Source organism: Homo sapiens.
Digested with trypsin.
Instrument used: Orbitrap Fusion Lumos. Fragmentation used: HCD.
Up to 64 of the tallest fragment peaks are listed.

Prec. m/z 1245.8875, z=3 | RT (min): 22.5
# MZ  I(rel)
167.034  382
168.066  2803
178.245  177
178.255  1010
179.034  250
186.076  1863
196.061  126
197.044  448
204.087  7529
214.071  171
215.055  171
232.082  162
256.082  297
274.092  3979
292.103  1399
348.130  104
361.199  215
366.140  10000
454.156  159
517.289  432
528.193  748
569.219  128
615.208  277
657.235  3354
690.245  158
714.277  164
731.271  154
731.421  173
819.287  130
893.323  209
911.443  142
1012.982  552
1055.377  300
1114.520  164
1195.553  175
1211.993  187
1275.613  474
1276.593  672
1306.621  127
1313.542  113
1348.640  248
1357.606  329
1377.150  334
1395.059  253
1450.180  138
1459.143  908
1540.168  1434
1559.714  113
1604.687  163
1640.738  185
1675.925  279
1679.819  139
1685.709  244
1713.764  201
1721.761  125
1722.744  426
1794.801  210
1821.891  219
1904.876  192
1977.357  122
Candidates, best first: none found